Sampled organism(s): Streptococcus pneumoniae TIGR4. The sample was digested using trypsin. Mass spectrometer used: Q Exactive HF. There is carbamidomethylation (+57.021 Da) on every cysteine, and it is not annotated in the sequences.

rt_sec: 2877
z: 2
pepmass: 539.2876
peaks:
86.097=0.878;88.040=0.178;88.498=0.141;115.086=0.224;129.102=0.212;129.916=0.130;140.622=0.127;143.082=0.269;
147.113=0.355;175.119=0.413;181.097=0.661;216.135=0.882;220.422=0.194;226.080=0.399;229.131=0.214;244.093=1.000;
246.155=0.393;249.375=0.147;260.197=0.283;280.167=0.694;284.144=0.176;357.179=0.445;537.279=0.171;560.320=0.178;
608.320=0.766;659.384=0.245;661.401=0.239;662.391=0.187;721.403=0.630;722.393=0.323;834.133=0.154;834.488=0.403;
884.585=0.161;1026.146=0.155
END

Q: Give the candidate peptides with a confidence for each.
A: NEIIAQYAR
P(correct): 99%

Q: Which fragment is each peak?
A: b_2 = 244.093 | Imm-L/I = 86.097 | y_5 = 608.320 | y_6 = 721.403 | b_3 = 357.179 | y_1 = 175.119 | y_7 = 834.488 | b_2-18 = 226.080 | y_2 = 246.155 | y_2-17 = 229.131 | y_4 = 537.279

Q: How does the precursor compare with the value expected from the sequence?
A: The calculated m/z comes out at 539.2880, for an error of -0.8 ppm.

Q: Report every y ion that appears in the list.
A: y1, y2, y4, y5, y6 and y7.

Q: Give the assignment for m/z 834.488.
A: m/z 834.488: y_7, the last 7 residues (IIAQYAR), charge 1+.